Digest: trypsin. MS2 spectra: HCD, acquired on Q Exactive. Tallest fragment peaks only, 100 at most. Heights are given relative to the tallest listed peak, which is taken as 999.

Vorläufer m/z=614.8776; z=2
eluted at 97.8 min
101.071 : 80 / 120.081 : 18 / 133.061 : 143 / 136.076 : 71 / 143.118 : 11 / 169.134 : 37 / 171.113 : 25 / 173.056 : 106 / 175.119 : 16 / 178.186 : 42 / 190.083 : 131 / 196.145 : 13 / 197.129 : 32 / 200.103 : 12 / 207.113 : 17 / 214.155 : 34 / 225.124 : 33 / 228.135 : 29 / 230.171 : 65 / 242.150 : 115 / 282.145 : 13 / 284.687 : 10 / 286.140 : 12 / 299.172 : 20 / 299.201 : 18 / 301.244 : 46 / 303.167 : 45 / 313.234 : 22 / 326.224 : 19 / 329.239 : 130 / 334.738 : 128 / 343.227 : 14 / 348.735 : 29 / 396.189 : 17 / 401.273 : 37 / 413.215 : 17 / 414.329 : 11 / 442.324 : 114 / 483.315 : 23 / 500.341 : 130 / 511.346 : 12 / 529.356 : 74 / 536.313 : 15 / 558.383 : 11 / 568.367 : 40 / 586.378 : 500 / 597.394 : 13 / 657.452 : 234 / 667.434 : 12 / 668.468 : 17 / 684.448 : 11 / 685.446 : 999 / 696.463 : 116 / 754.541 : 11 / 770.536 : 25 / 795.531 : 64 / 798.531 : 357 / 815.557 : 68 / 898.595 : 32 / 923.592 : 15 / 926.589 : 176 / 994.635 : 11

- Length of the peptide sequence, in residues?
  Residue count: 10.

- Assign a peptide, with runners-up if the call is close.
  1. (tmt)-VISGVLQLGN [almost certain]

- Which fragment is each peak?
  - y1, 133.061
- y2, 190.083
- y3, 303.167
- b1, 329.239
- b2, 442.324
- b3, 529.356
- b4, 586.378
- b5, 685.446
- b6, 798.531
- b7, 926.589
- y2-NH3, 173.056
- y3-NH3, 286.140
- y4-H2O, 413.215
- b3-H2O, 511.346
- b4-H2O, 568.367
- b5-H2O, 667.434
- a1, 301.244
- a2, 414.329
- a4, 558.383
- a5, 657.452
- a6, 770.536
- a7, 898.595
- internal LG-CO, 143.118
- internal LG, 171.113
- internal LQ-CO, 214.155
- internal LQ, 242.150
- internal QLG, 299.172
- imm. Q, 101.071
- intact tag, 230.171

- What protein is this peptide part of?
  Myosin-9 (MYH9, P35579), residues 342 to 351.

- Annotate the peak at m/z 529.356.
  The signal at m/z 529.356 is annotated b3: the first 3 residues (VIS), charge 1+.

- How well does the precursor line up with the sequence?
  +1.4 ppm, based on a calculated m/z of 614.8768.

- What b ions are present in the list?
  b1, b2, b3, b4, b5, b6 and b7.